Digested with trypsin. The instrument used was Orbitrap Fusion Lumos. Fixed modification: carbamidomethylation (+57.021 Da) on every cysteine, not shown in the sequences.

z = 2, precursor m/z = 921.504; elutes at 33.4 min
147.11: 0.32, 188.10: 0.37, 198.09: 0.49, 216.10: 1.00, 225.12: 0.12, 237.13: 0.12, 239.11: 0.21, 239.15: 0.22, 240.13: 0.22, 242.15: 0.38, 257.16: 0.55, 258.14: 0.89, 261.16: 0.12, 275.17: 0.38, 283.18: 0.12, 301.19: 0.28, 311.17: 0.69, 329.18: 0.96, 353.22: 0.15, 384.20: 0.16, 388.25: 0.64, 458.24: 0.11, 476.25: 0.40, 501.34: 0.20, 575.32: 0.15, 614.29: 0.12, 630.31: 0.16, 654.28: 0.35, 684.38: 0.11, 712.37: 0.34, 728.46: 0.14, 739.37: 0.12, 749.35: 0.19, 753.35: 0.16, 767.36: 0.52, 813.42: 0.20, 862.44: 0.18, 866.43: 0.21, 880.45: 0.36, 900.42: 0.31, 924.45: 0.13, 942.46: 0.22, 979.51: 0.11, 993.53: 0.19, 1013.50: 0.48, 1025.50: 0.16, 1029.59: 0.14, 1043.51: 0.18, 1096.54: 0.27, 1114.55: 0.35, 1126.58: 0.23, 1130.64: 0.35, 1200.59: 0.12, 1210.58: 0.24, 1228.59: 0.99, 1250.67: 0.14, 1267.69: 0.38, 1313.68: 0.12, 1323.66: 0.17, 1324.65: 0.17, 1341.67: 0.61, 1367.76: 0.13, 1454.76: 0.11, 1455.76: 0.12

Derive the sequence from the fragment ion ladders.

The precursor ion (m/z 921.504, charge 2+) has a neutral mass of 1840.993 Da.

Reading the y ions from the C-terminus, with water plus a proton (19.018) as the start:
y1 147.11: +128.09 = K
y2 275.17: +128.06 = Q
y3 388.25: +113.08 = L/I
y4 501.34: +113.09 = L/I
y6 728.46: +227.12 = perhaps A + R, or L/I + N, or Q + V (order unknown)
y 1029.59: +301.13 = residues not identified by this step
y 1130.64: +101.05 = T
y 1267.69: +137.05 = H
Subtract the last y ion from the whole peptide (MH+): 574.31 = residues not identified by this step

In the b series, reading runs from the N-terminus and begins at a proton (1.007):
b2 216.10: +215.09 = perhaps N + T, or Q + S (order unknown)
b3 329.18: +113.08 = L/I
b4 476.25: +147.07 = F
b5 575.32: +99.07 = V
b6 712.37: +137.05 = H
b7 813.42: +101.05 = T
b8 942.46: +129.04 = E
b9 1043.51: +101.05 = T
b10 1114.55: +71.04 = A
b11 1228.59: +114.04 = N
b12 1341.67: +113.08 = L/I
b13 1454.76: +113.09 = L/I
Spacing between the final b ion and MH+ minus water: 369.23 = residues not identified by this step

Putting the steps together: <215.09>LFVHTETANLLLQK. This is not a full sequence. Any L could be I.

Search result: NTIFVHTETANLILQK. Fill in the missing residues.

215.09: NT, 215.091 by calculation
Whole peptide: calculated 1841.005 Da, measured 1840.993.

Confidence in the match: near certain, 99%
Peak annotations:
216.10 b2+
1228.59 b11+
329.18 b3+
258.14 y2-NH3+
311.17 b3-H2O+
388.25 y3+
1341.67 b12+
257.16 y2-H2O+
198.09 b2-H2O+
476.25 b4+
1267.69 y11+
275.17 y2+
242.15 internal LQ
188.10 a2+
1130.64 y10+
1114.55 b10+
712.37 b6+
147.11 y1+
301.19 a3+
1096.54 b10-H2O+
1210.58 b11-H2O+
942.46 b8+
239.11 internal HT
813.42 b7+
501.34 y4+
1043.51 b9+
1324.65 b12-NH3+
1323.66 b12-H2O+
1025.50 b9-H2O+
384.20 internal FVH
575.32 b5+
1250.67 y11-NH3+
1029.59 y9+
728.46 y6+
924.45 b8-H2O+
261.16 internal IF
1313.68 a12+
237.13 internal VH
1200.59 a11+
1455.76 b13+ iso1
684.38 a6+
1454.76 b13+
458.24 b4-H2O+